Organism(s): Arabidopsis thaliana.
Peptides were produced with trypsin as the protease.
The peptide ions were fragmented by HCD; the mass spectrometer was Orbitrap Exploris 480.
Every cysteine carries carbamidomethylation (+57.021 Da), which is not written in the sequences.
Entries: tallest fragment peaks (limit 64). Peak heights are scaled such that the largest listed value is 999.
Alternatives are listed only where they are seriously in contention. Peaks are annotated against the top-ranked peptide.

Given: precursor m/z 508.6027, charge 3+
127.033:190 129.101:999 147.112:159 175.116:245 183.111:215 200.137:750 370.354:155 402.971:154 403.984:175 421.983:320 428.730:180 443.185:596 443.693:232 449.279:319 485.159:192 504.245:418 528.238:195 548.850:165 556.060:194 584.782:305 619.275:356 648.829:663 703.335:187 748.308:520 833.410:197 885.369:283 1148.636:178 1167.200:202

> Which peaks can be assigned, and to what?
175.116 y1 +R | 504.245 y4 +SQN | 619.275 y5 +D | 748.308 y6 +E | 885.369 y7 +H | 443.185 y7^2 | 528.238 y9^2 +GI | 584.782 y10^2 +L | 648.829 y11^2 +K | 200.137 a2

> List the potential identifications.
NLKLGIHEDSQNR
Confidence: 99%

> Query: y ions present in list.
y1, y4, y5, y6, y7, y9, y10 and y11.

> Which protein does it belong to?
Heat shock protein 90-1 (HSP90-1, P27323), residues 416 to 428 (shared; other genes: 14).

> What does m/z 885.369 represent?
The peak at m/z 885.369 is y7: the last 7 residues (HEDSQNR), charge 1+.